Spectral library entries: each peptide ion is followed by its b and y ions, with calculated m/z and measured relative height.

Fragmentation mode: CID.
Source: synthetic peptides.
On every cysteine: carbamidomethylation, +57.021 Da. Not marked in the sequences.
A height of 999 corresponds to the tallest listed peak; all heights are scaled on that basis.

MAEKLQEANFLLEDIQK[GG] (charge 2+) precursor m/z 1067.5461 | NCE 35
332.127 50 b3
389.214 270 y2
460.222 90 b4
502.298 500 y3
573.307 300 b5
581.782 40 b10^2
617.325 440 y4
638.324 30 b11^2
694.866 30 b12^2
701.365 320 b6
717.367 20 y11^2
746.368 579 y5
759.387 10 b13^2
781.396 20 y12^2
816.901 70 b14^2
830.408 450 b7
837.938 20 y13^2
859.452 999 y6
873.443 40 b15^2
901.445 529 b8
937.472 100 b16^2
966.507 160 y15^2
972.536 649 y7
1002.026 150 y16^2
1015.488 380 b9
1119.604 450 y8
1162.556 490 b10
1233.647 509 y9
1275.640 829 b11
1304.684 619 y10
1388.724 879 b12
1433.727 460 y11
1517.767 639 b13
1561.786 170 y12
1632.794 629 b14
1674.870 210 y13
1745.878 659 b15
1802.965 10 y14
1873.936 599 b16

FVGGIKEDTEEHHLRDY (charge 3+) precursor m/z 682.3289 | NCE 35
247.144 30 b2
352.180 40 y5^2
361.187 10 b4
366.208 10 b7^2
420.709 90 y6^2
423.721 10 b8^2
453.209 70 y3
474.271 20 b5
485.230 70 y7^2
549.752 10 y8^2
566.293 150 y4
600.276 809 y9^2
603.288 20 b11^2
657.789 50 y10^2
671.817 40 b12^2
703.352 230 y5
722.310 80 y11^2
731.409 30 b7
740.347 60 b13^2
786.358 230 y12^2
796.889 30 b14^2
840.411 60 y6
846.436 130 b8
871.411 60 y14^2
874.939 20 b15^2
899.921 999 y15^2
932.453 30 b16^2
947.483 10 b9
949.456 40 y16^2
969.454 30 y7
1076.526 40 b10
1199.544 20 y9
1205.568 50 b11
1314.571 10 y10
1342.627 20 b12

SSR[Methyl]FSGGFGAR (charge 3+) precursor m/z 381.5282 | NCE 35
175.119 50 y1
225.627 260 y4^2
246.156 90 y2
246.632 10 b4^2
254.137 90 y5^2
282.648 100 y6^2
290.148 110 b5^2
303.178 999 y3
318.659 60 b6^2
326.164 50 y7^2
345.188 50 b3
347.169 110 b7^2
399.698 30 y8^2
420.704 330 b8^2
449.214 30 b9^2
450.246 250 y4
484.733 170 b10^2
492.257 100 b4
507.267 150 y5
528.273 100 y10^2
564.289 180 y6
579.289 120 b5
636.310 100 b6
651.321 10 y7
693.331 140 b7

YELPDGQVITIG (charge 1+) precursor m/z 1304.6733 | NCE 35
675.298 10 b6
803.357 40 b7
899.483 160 y9
902.425 170 b8
1012.567 110 y10
1015.509 360 b9
1116.557 280 b10
1229.641 999 b11

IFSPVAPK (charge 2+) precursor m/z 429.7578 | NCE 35
147.113 10 y1
207.639 140 y4^2
244.166 30 y2
261.160 450 b2
299.682 10 y6^2
315.203 20 y3
348.192 100 b3
373.216 20 y7^2
414.271 20 y4
511.324 120 y5
598.356 999 y6
615.350 30 b6
745.424 100 y7

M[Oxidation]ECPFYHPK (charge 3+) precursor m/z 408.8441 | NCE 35
147.113 60 y1
191.116 15 y3^2
244.166 358 y2
272.648 119 y4^2
277.085 119 b2
346.182 45 y5^2
381.224 626 y3
394.708 850 y6^2
437.116 179 b3
474.723 686 y7^2
491.183 224 b7^2
534.169 194 b4
539.245 194 y8^2
544.288 999 y4
681.237 89 b5
691.356 60 y5
788.409 60 y6
844.300 45 b6

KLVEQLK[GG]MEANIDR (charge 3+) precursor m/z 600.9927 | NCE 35
175.119 50 y1
202.119 20 y3^2
242.186 110 b2
259.140 30 y4^2
290.146 120 y2
299.682 10 b5^2
341.255 210 b3
356.224 90 b6^2
359.180 70 y6^2
403.230 160 y3
424.700 110 y7^2
470.297 210 b4
477.293 490 b7^2
517.273 559 y4
542.813 390 b8^2
545.769 380 y8^2
588.310 999 y5
607.334 20 b9^2
642.853 220 b10^2
666.340 120 y10^2
699.874 100 b11^2
711.440 569 b6
717.353 809 y6
730.862 220 y11^2
756.416 170 b12^2
780.396 220 y12^2
813.930 260 b13^2
836.938 450 y13^2
848.393 959 y7
953.578 300 b7
1084.618 30 b8
1090.531 30 y8
1203.615 10 y9
1213.661 10 b9

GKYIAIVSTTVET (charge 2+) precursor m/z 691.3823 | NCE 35
249.108 50 y2
348.177 20 y3
349.187 20 b3
449.224 20 y4
462.271 130 b4
517.798 140 b10^2
533.308 170 b5
550.272 40 y5
567.332 20 b11^2
631.853 150 b12^2
637.304 509 y6
646.392 869 b6
662.872 30 y12^2
736.372 539 y7
745.461 999 b7
832.493 80 b8
849.456 130 y8
920.494 110 y9
933.540 60 b9
1033.578 20 y10
1034.588 70 b10
1133.656 260 b11
1196.641 20 y11
1262.699 40 b12

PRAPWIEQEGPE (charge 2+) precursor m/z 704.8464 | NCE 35
245.113 509 y2
254.161 140 b2
302.135 300 y3
325.198 120 b3
422.251 20 b4
425.732 20 b7^2
431.177 160 y4
489.761 50 b8^2
554.283 70 b9^2
559.236 260 y5
582.793 200 b10^2
608.330 480 b5
631.320 340 b11^2
656.320 100 y11^2
688.278 280 y6
721.414 999 b6
801.362 160 y7
850.457 809 b7
978.516 559 b8
987.442 30 y8
1084.495 220 y9
1107.558 879 b9
1155.532 190 y10
1164.580 799 b10
1261.632 20 b11
1311.633 10 y11

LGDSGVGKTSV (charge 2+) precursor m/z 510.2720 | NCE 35
171.113 50 b2
205.118 100 y2
286.140 180 b3
306.166 70 y3
357.693 50 b8^2
373.172 170 b4
408.217 20 b9^2
425.219 30 y9^2
430.193 130 b5
434.261 170 y4
451.733 170 b10^2
453.730 20 y10^2
491.282 999 y5
529.262 370 b6
586.283 40 b7
590.351 250 y6
647.372 390 y7
714.378 170 b8
734.404 240 y8
815.426 180 b9
849.431 150 y9
902.458 160 b10
906.453 120 y10

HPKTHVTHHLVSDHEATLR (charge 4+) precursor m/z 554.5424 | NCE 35
175.119 10 y1
235.119 90 b2
350.698 20 b6^2
363.698 110 y6^2
389.251 30 y3
396.884 20 b10^3
401.222 40 b7^2
421.212 20 y7^2
426.558 50 y11^3
429.907 10 b11^3
460.288 240 y4
464.728 30 y8^2
469.751 60 b8^2
472.244 80 y12^3
497.260 50 b13^3
505.927 40 y13^3
514.262 70 y9^2
538.281 20 b9^2
538.950 50 y14^3
542.946 40 b14^3
570.804 70 y10^2
584.636 40 y15^3
585.961 60 b15^3
589.330 160 y5
594.823 20 b10^2
601.320 10 b5
609.640 40 b16^3
618.319 140 y16^3
639.333 90 y11^2
643.322 10 b17^3
644.357 20 b11^2
661.017 370 y17^3
687.873 140 b12^2
693.368 999 y18^3
700.389 20 b6
707.863 80 y12^2
726.389 40 y6
745.387 170 b13^2
758.387 120 y13^2
801.437 30 b7
807.921 30 y14^2
813.916 20 b14^2
876.450 30 y15^2
926.974 40 y16^2
928.448 60 y8
1027.517 40 y9

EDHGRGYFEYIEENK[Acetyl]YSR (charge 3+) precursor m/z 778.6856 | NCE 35
262.151 110 y2
298.133 20 b5^2
326.644 10 b6^2
355.185 10 y5^2
382.136 10 b3
408.175 40 b7^2
419.706 20 y6^2
425.214 300 y3
481.709 50 b8^2
484.228 50 y7^2
540.770 90 y8^2
546.231 160 b9^2
595.258 190 b5
622.301 80 y9^2
627.762 809 b10^2
652.280 20 b6
684.304 709 b11^2
709.363 380 y5
748.826 440 b12^2
760.357 290 y11^2
813.347 340 b13^2
815.343 50 b7
838.405 470 y6
841.888 20 y12^2
870.399 300 y13^2
948.450 30 y14^2
955.421 400 b15^2
962.411 30 b8
967.448 999 y7
976.961 120 y15^2
1036.953 330 b16^2
1045.490 80 y16^2
1080.532 440 y8
1091.454 110 b9
1103.003 20 y17^2
1243.595 130 y9
1254.517 120 b10
1367.601 60 b11
1372.638 30 y10
1496.644 30 b12
1519.706 20 y11